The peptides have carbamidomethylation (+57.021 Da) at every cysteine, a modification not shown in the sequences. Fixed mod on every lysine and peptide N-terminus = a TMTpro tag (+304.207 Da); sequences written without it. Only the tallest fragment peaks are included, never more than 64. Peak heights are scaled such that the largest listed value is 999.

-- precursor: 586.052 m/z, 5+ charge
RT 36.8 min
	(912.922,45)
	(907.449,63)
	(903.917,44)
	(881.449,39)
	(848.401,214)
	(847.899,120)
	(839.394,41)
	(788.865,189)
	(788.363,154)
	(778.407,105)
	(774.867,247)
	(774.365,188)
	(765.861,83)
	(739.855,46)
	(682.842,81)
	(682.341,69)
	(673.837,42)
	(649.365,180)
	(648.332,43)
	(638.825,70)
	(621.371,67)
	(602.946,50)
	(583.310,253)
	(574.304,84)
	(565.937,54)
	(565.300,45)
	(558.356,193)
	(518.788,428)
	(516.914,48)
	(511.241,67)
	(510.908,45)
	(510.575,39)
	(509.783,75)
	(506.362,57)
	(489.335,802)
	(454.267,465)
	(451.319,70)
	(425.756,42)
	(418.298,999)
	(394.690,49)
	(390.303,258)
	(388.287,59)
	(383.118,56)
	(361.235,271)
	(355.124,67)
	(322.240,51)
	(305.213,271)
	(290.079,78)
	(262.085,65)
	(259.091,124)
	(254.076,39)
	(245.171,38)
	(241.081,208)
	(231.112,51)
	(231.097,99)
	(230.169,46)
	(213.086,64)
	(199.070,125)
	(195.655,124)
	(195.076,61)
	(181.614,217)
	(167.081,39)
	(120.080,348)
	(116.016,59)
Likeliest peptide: IACEEEFS(ph)DS(ph)EEEGEGGRK
Certainty: 99%
Modified residues: phosphorylation on S8 and phosphorylation on S10
Theoretical neutral mass: 2925.2274 Da
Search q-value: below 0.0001
Taxon: Homo sapiens
Precursor neutral mass: 2925.224 Da
Ions assigned: y1 at 451.32 | y4 2+ at 361.24 | y5 2+ at 425.76 | y6 2+ at 454.27 | y7 2+ at 518.79 | y8 2+ at 583.31 | b1 at 418.30 | b2 at 489.34 | b3 at 649.37 | b4 at 778.41 | b5 at 907.45 | y7-H2O 2+ at 509.78 | y8-H2O 2+ at 574.30 | y9-H2O 2+ at 638.83 | y10-H3PO4 2+ at 682.34 | y11-H3PO4 2+ at 739.86 | a1 at 390.30 | a3 at 621.37 | EE-CO internal at 231.10 | EE-H2O internal at 241.08 | EE internal at 259.09 | CE-CO internal at 262.09 | CE internal at 290.08 | Imm-F at 120.08 | tag ion at 305.21 | y10-H3PO4 2+ M+1 at 682.84

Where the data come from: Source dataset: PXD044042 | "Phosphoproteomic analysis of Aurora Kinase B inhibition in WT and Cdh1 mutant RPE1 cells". In terms of species, the sample is from Homo sapiens. Conditions of this sample: strain: RPE1; material: cells; tmt mix: wild type and Cdh1 mutant, barasertib and untreated. Digest: trypsin. Note that the data were acquired on Orbitrap Eclipse with HCD fragmentation.